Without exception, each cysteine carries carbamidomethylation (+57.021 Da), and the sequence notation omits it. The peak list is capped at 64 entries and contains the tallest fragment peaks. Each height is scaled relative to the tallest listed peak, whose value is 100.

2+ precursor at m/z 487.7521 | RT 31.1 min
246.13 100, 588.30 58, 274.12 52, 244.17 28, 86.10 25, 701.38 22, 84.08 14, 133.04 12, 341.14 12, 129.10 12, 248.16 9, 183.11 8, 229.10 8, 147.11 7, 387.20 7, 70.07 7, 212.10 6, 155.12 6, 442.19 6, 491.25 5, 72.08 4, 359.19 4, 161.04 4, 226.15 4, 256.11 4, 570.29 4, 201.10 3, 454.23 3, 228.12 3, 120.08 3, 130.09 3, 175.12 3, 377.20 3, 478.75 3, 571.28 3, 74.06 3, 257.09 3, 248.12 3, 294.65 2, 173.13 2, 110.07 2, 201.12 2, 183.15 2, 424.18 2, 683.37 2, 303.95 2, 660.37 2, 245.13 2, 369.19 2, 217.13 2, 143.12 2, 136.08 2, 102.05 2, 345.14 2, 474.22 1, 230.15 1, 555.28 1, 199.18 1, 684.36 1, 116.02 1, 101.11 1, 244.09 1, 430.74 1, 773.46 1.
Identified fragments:
P immonium: 70.07
T immonium: 74.06
K-NH3 immonium: 84.08
L/I immonium: 86.10
K immonium: 101.11
E immonium: 102.05
y1-H2O: 129.10
y1-NH3: 130.09
a1: 133.04
y1: 147.11
int PN: 212.10
y2-H2O: 230.15
int NE: 244.09
y4^2: 246.13
y2: 248.16
b2-H2O: 256.11
b2: 274.12
y5^2: 294.65
int PNE: 341.14
int NET: 345.14
y3-H2O: 359.19
b3-H2O: 369.19
y3: 377.20
b3: 387.20
int PNET: 442.19
int IPNE: 454.23
y4-NH3: 474.22
y4: 491.25
y5-H2O: 570.29
y5: 588.30
y6-H2O: 683.37
y6-NH3: 684.36
y6: 701.38
Proposed sequence: CIIPNETK (confidence 50%); or CLIPNETK (confidence 50%)

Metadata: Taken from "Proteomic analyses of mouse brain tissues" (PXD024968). The biological source of the sample is Mus musculus. Digestion of the proteins employed trypsin. The instrument was Q Exactive HF, and the fragmentation method was HCD.